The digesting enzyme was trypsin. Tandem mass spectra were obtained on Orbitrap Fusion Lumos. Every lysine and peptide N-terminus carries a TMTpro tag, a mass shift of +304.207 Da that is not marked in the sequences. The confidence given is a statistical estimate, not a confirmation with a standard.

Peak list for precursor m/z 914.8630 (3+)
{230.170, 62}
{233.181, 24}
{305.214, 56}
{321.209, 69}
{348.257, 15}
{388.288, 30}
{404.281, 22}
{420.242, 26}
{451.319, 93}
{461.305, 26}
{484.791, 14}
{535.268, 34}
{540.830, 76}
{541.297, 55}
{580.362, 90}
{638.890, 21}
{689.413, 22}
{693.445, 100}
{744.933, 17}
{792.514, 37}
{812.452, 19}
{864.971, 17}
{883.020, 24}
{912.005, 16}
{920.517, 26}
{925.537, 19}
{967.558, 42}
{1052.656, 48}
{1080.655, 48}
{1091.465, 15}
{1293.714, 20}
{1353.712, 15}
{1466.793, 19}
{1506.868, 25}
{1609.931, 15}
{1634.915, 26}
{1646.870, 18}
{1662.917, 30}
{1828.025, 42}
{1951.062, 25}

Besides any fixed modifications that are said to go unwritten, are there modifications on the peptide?
Negative.

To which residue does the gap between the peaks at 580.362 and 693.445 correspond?
The gap comes to 113.083. The residue that fits is leucine or isoleucine (L/I), residue mass 113.084.

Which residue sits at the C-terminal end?
Lysine, i.e. K.

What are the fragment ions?
y1 +K (451.32), y2 +E (580.36), y3 +I (693.45), y4 +V (792.51), y10 (1466.79), y12 +PV (1662.92), b1 +D (420.24), b2 +D (535.27), b4 +KI (1080.66), b4++ (540.83), b6++ +PV (638.89), b7++ +T (689.41), b8 +E (1506.87), b9 +Q (1634.92), b11++ +TS (912.01), b12 +Q (1951.06), b8-H2O++ (744.93), a4 (1052.66), cleaved tag (305.21)

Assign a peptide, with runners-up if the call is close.
DDKIPVTEQTSQVIEK
Probability: 99%

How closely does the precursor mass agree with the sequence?
Taking 914.8617 as the calculated m/z, the error equals +1.4 ppm.

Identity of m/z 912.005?
What appears at m/z 912.005 is b11++, namely the first 11 residues (DDKIPVTEQTS), charge 2+.

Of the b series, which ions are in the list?
b1, b2, b4, b6, b7, b8, b9, b11 and b12.

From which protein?
Endoplasmic reticulum junction formation protein lunapark (Lnpk, Q7TQ95), residues 363 to 378.